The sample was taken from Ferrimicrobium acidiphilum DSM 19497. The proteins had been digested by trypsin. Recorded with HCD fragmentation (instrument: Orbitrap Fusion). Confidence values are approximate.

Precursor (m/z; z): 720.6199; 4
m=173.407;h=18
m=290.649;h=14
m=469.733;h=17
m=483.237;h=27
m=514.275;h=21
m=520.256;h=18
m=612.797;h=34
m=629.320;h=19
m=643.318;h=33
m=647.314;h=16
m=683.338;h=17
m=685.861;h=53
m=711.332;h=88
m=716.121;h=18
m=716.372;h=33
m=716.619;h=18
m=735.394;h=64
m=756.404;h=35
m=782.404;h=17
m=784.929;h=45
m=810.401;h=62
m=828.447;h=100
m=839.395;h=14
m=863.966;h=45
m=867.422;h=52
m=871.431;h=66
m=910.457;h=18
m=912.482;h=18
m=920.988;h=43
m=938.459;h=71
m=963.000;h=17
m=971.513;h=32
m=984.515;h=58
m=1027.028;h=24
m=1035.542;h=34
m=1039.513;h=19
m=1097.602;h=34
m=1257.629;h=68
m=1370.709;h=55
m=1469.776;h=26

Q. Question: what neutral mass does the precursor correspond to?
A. 2878.450 Da [(m/z − 1.00728) × 4].

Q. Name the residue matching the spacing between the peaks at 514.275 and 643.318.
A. The distance between the peaks is 129.043, which fits the residue mass of glutamate (E), 129.043.

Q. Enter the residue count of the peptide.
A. The peptide has 25 residues.

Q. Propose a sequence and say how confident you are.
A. {"YRYPMVGATNASVVLC(+57.02)LLDLETHTR": "99%"}

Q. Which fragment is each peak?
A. 290.649 b4(2+), 469.733 b8(2+), 483.237 b3, 514.275 y4, 520.256 b9(2+), 612.797 b11(2+), 629.320 y10(2+), 643.318 y5, 647.314 b12-H2O(2+), 683.338 a5, 685.861 y11(2+), 711.332 b5, 716.121 p-H2O(4+), 716.372 p-NH3(4+), 716.619 p-NH3(4+) 13C, 735.394 y12(2+), 756.404 y6, 782.404 a6, 784.929 y13(2+), 810.401 b6, 828.447 y14(2+), 863.966 y15(2+), 867.422 b7, 871.431 y7, 912.482 y16-NH3(2+), 920.988 y16(2+), 938.459 b8, 963.000 y17-NH3(2+), 971.513 y17(2+), 984.515 y8, 1027.028 y19-NH3(2+), 1035.542 y19(2+), 1039.513 b9, 1097.602 y9, 1257.629 y10, 1370.709 y11, 1469.776 y12

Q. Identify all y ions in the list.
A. y4, y5, y6, y7, y8, y9, y10, y11, y12, y13, y14, y15, y16, y17 and y19.

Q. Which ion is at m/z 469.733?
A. The identity of the m/z 469.733 peak is b8(2+): the first 8 residues (YRYPMVGA), charge 2+.